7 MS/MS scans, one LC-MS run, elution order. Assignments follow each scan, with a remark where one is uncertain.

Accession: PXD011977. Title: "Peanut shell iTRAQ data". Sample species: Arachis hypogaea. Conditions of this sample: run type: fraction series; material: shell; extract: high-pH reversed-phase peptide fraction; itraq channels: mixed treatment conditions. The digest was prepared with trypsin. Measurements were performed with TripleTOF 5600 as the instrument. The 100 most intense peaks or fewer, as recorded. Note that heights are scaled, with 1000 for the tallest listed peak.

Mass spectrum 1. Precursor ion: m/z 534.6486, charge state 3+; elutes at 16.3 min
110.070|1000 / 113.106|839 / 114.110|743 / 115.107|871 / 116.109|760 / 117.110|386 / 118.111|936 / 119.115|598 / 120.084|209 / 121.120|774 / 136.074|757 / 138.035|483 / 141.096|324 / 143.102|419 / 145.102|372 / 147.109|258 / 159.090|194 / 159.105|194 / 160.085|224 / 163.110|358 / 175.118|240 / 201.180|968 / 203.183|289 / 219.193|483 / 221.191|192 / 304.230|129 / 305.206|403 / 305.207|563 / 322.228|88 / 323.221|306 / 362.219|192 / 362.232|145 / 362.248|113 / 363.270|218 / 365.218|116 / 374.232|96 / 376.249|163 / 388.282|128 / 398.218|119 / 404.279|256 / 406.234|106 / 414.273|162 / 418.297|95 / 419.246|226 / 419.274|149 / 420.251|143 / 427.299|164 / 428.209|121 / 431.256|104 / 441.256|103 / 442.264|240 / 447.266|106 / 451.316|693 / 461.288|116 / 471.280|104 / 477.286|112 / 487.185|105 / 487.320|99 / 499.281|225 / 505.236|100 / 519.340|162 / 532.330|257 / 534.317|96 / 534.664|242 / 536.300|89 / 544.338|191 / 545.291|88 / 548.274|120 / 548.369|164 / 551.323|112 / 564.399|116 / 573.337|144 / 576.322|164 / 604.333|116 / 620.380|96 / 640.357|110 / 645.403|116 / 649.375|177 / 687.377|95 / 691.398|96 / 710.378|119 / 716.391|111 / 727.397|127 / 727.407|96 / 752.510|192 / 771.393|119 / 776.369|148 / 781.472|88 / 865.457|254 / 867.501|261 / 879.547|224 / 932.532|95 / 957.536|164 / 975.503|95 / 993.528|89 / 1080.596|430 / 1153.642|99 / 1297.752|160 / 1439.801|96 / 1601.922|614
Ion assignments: no ion series assigned
Rank 1: unidentified

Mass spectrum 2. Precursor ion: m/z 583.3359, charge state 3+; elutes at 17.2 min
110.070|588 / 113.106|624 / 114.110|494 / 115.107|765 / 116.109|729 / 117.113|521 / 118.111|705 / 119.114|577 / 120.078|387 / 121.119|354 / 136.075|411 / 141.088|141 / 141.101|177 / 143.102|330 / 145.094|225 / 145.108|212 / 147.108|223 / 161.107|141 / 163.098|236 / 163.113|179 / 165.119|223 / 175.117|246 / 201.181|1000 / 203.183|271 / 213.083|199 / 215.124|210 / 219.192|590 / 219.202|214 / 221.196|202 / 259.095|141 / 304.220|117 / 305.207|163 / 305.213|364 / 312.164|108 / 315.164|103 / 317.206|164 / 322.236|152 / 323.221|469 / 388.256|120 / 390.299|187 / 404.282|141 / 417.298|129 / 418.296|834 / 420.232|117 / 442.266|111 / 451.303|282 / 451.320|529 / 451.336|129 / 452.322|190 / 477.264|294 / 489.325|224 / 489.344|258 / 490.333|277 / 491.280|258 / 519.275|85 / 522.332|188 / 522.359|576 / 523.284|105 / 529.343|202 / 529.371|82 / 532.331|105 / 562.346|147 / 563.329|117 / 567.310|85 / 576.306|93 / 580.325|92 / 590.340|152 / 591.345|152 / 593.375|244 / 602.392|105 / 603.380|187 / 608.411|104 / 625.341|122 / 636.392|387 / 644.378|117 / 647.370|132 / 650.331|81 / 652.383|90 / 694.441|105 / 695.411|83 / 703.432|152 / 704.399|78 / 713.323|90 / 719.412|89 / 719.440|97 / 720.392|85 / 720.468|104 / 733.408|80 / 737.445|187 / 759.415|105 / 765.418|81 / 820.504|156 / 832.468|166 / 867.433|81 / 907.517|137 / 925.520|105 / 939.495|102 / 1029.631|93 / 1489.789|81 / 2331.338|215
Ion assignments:
y1 +K[iTRAQ8plex]	451.320
y2 +A	522.359
y4 +TA	694.441
b1 +[iTRAQ8plex]-I	418.296
b2 +A	489.325
b3 +F	636.392
b4 +T	737.445
b6 +TS	925.520
b4-18	719.440
b6-18	907.517
a1	390.299
a3	608.411
tag ion	305.213
reporter	113.106
reporter	114.110
reporter	115.107
reporter	116.109
reporter	117.113
reporter	118.111
reporter	119.114
reporter	121.119
y1+i	452.322
Rank 1: [iTRAQ8plex]-IAFTTSETAAK[iTRAQ8plex] (0.95)

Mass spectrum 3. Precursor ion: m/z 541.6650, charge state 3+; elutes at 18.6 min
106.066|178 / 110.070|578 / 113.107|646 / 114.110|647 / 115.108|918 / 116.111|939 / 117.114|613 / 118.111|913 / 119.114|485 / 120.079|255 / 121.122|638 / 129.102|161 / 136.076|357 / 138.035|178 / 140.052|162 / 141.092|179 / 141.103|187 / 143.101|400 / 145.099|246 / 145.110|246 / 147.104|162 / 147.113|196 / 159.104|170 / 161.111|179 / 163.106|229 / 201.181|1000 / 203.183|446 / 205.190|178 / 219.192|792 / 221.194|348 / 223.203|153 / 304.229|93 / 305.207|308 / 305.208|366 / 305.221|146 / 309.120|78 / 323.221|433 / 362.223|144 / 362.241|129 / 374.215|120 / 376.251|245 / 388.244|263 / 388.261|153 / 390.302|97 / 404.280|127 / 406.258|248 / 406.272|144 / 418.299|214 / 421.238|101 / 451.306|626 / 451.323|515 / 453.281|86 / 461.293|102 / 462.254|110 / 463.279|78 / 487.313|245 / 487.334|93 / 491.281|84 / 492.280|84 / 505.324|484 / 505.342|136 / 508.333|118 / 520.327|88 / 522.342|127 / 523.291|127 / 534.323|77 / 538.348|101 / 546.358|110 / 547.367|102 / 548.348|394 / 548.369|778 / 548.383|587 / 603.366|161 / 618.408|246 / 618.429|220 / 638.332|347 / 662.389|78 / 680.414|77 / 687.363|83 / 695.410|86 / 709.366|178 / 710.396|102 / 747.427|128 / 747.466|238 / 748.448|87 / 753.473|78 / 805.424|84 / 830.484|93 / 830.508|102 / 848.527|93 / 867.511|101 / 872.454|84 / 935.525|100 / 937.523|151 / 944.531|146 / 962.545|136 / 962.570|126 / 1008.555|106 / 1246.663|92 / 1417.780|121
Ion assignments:
y1 +K[iTRAQ8plex]	451.323
y2 +P	548.369
y4^2 +NL	388.244
b1 +[iTRAQ8plex]-T	406.258
b2 +V	505.324
b3 +L	618.408
b4 +E	747.466
b6 +TN	962.545
b2-18	487.313
b5-18	830.484
b6-18	944.531
reporter	113.107
reporter	114.110
reporter	115.108
reporter	116.111
reporter	117.114
reporter	118.111
reporter	119.114
reporter	121.122
Rank 1: [iTRAQ8plex]-TVLETNLPK[iTRAQ8plex] (0.90)

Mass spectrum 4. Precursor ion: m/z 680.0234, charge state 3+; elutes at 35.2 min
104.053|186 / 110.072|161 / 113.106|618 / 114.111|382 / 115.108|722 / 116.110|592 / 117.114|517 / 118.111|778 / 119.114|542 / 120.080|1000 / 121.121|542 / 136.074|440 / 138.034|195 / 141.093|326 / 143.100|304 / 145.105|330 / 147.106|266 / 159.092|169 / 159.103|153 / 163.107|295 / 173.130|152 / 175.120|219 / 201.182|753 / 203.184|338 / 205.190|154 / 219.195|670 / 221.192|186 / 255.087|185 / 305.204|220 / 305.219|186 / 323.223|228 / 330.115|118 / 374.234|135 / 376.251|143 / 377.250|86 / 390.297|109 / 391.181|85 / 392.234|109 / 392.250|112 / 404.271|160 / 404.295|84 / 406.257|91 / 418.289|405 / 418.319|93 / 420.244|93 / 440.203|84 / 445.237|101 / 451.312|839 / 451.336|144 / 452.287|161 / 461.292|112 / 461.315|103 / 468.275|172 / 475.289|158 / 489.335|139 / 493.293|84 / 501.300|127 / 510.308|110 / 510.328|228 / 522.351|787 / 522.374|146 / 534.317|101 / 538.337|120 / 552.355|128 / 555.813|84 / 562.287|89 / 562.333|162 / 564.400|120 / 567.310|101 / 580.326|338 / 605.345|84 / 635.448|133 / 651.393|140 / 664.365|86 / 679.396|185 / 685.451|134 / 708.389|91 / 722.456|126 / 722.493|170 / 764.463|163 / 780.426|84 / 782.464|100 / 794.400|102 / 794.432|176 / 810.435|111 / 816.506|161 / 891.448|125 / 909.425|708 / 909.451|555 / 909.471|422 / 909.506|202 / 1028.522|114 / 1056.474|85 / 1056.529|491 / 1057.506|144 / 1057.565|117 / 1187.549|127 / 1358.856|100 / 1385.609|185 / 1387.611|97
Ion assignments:
y1 +K[iTRAQ8plex]	451.312
y2 +A	522.351
y3 +I	635.448
b1 +[iTRAQ8plex]-S	392.250
b2 +T	493.293
b3 +S	580.326
b5 +VD	794.432
b6 +D	909.451
b7 +F	1056.529
b8 +M	1187.549
b2-18	475.289
b6-18	891.448
b10-18	1385.609
a7	1028.522
imm. M	104.053
reporter	113.106
reporter	114.111
reporter	115.108
reporter	116.110
reporter	117.114
reporter	118.111
reporter	119.114
reporter	121.121
Rank 1: [iTRAQ8plex]-STSVDDFMESIAK[iTRAQ8plex] (0.95)

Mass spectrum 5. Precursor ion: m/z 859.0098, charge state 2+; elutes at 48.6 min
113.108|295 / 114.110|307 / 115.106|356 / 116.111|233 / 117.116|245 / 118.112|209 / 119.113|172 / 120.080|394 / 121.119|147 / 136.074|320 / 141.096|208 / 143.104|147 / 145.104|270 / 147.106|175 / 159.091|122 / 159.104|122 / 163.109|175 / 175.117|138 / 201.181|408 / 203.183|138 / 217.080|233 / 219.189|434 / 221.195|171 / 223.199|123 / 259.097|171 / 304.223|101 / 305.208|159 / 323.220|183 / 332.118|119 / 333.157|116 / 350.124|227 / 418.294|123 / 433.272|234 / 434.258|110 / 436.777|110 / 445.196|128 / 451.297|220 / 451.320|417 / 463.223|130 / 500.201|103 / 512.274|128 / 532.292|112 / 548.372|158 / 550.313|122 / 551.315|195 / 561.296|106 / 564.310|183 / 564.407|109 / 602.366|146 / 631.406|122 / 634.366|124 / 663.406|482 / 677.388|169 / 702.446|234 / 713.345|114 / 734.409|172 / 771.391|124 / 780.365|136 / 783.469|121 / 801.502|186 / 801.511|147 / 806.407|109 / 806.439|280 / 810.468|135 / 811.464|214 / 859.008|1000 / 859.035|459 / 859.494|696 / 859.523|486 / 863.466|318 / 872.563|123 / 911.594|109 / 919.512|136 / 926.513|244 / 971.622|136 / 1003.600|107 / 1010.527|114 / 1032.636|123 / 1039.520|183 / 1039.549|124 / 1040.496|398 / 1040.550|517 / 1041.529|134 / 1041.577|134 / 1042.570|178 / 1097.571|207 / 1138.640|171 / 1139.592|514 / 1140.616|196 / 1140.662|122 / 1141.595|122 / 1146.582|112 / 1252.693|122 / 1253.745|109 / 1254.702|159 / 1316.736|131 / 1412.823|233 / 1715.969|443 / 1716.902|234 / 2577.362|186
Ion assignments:
y1 +K[iTRAQ8plex]	451.320
y5	911.594
b1 +[iTRAQ8plex]-Q	433.272
b2 +M	564.310
b3 +L	677.388
b4 +E	806.439
b5 +L	919.512
y8-17^2	634.366
precursor^2	859.008
reporter	113.108
reporter	114.110
reporter	115.106
reporter	116.111
reporter	117.116
reporter	118.112
reporter	119.113
reporter	121.119
Rank 1: [iTRAQ8plex]-QMLELLFSK[iTRAQ8plex] (0.85); or anything else (0.15)

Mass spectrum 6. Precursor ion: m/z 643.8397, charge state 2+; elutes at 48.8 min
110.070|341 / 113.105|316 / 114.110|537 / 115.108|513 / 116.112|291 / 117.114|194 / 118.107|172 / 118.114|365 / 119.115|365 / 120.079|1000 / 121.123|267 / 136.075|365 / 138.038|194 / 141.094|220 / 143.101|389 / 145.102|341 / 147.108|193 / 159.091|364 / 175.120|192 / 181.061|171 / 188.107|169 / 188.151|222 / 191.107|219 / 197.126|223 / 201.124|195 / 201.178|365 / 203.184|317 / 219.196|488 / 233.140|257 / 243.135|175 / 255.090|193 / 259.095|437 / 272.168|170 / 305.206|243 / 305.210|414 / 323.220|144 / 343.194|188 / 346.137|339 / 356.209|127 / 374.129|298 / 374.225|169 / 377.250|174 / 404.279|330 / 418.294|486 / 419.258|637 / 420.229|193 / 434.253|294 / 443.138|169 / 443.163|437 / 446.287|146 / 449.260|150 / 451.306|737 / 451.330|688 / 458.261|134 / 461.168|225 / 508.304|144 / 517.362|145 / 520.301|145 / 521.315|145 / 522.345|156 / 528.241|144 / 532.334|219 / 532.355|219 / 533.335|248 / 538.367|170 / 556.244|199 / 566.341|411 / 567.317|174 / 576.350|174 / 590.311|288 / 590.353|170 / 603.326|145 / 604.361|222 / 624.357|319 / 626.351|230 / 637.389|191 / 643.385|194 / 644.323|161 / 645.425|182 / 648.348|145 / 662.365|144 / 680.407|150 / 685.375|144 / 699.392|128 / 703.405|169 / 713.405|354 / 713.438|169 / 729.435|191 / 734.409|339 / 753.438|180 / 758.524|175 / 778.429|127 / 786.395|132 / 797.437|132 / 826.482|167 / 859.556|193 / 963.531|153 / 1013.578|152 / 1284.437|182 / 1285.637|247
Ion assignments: no ion series assigned
Rank 1: no peptide assigned

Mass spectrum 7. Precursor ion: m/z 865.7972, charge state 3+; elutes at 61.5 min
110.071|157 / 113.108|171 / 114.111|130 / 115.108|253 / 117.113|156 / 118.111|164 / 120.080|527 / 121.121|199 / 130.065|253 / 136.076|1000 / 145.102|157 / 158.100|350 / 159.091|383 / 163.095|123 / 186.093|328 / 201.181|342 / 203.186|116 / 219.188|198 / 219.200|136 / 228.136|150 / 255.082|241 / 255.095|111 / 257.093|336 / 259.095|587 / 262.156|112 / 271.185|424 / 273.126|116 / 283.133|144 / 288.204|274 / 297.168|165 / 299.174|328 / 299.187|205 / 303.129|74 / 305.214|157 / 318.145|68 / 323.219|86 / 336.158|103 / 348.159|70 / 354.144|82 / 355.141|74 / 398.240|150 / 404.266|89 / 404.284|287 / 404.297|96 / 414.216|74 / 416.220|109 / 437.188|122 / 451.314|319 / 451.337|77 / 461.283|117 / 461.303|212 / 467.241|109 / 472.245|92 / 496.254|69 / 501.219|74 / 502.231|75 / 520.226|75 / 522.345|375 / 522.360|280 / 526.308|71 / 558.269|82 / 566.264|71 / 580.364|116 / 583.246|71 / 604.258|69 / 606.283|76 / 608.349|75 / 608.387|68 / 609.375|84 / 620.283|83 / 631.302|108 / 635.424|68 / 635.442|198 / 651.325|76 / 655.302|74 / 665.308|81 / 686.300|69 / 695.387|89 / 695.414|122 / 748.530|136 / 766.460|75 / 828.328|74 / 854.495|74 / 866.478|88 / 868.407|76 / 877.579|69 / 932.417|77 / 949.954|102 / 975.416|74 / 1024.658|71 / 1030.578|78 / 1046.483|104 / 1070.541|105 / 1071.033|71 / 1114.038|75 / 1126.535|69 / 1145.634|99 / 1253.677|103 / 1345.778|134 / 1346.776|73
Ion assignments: no ion series assigned
Rank 1: not identified